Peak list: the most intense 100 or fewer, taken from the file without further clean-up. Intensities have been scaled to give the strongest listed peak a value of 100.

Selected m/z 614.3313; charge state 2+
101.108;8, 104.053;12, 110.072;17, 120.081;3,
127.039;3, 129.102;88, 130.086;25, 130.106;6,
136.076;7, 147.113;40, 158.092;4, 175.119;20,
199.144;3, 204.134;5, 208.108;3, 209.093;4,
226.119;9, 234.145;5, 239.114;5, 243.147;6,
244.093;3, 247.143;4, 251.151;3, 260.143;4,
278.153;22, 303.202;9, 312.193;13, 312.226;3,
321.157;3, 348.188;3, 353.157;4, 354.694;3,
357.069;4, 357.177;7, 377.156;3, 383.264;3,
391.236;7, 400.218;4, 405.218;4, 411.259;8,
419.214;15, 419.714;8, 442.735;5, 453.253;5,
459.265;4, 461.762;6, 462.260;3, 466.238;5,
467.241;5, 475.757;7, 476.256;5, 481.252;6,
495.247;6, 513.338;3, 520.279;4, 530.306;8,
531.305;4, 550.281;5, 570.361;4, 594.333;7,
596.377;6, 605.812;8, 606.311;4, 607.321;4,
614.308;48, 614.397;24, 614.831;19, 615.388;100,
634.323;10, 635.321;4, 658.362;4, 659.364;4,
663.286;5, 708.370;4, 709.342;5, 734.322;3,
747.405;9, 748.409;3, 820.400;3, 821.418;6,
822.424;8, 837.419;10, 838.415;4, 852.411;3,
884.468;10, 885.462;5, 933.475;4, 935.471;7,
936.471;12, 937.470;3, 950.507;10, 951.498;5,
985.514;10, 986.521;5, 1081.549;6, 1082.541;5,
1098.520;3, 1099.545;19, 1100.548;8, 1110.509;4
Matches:
* KNTHINELMK: 0.99
Modified residues: none; Formula: C52H90N16O16S; Calculated monoisotopic mass: 1226.6441 Da; Mass error: +3.2 ppm; Cleavages seen: 9 of 9; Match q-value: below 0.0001; Observed mass: 1226.648 Da
Peaks accounted for:
  101.108 a(1)
  104.053 imm. M
  110.072 imm. H
  129.102 y(1)-18
  130.086 y(1)-17
  130.106 y(1)-18 iso1
  147.113 y(1)
  226.119 b(2)-17
  239.114 int(TH)
  243.147 b(2)
  244.093 int(NE)
  251.151 int(HI)
  260.143 y(2)-18
  278.153 y(2)
  353.157 int(NTH)
  354.694 b(6)^2
  357.177 int(INE)
  391.236 y(3)
  419.214 b(7)^2
  419.714 b(7)^2 iso1
  442.735 y(7)^2
  466.238 int(NTHI)
  475.757 b(8)^2
  476.256 b(8)^2 iso1
  481.252 b(4)
  520.279 y(4)
  550.281 y(9)^2
  594.333 b(5)
  605.812 parent-17^2
  606.311 parent-17^2 iso1
  634.323 y(5)
  635.321 y(5) iso1
  708.370 b(6)
  747.405 y(6)
  748.409 y(6) iso1
  820.400 b(7)-17
  837.419 b(7)
  838.415 b(7) iso1
  884.468 y(7)
  933.475 b(8)-17
  950.507 b(8)
  985.514 y(8)
  986.521 y(8) iso1
  1081.549 b(9)
  1099.545 y(9)
  1100.548 y(9) iso1

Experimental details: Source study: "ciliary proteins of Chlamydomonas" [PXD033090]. Sample species: Chlamydomonas reinhardtii. Experimental condition: strain: 21gr (CC-1690, mt+); genotype: wild type; material: cilia. Peptides were produced with trypsin as the protease. Spectra were acquired by HCD fragmentation; the instrument was Q Exactive HF.